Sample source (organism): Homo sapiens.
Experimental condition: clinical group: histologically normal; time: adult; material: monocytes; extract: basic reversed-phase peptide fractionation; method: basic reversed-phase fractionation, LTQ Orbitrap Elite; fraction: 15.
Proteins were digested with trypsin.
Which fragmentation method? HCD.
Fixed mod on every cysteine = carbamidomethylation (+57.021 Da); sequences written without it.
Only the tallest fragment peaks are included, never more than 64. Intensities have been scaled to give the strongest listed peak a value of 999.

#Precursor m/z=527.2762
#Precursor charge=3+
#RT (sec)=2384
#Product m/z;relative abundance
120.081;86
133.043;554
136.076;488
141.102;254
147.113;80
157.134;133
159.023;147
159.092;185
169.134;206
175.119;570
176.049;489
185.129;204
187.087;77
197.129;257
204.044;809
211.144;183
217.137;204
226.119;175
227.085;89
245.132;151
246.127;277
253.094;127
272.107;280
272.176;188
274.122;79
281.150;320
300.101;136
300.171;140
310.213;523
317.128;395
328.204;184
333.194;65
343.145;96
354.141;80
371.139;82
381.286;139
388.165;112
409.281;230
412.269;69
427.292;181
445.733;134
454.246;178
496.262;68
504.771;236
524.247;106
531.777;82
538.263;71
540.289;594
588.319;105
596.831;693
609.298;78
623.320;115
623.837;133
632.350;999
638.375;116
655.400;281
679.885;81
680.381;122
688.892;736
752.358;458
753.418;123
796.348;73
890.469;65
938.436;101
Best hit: (+43.01)-CLALATHDNPLRR, 99%
Chemical formula: C65H110N24O20S | Calculated mass: 1578.8049 Da | Mass error: +1.2 ppm | Explained intensity: 57% | Cleavages seen: 8 of 12 | Protein's organism: Homo sapiens | Neutral mass: 1578.807 Da
Ion assignments: y1 at 175.12, y5 at 655.40, y5(2+) at 328.20, y7(2+) at 454.25, y8(2+) at 504.77, y9(2+) at 540.29, y10(2+) at 596.83, y11(2+) at 632.35, y12(2+) at 688.89, b1 at 204.04, b2 at 317.13, b3 at 388.17, y5-NH3 at 638.38, y7-NH3(2+) at 445.73, y8-NH3(2+) at 496.26, y9-NH3(2+) at 531.78, y10-NH3(2+) at 588.32, y11-NH3(2+) at 623.84, y12-H2O(2+) at 679.89, y12-NH3(2+) at 680.38, a1 at 176.05, int LA-CO at 157.13, int LA at 185.13, int PL at 211.14, int HD at 253.09, int THD at 354.14, imm. C(cam) at 133.04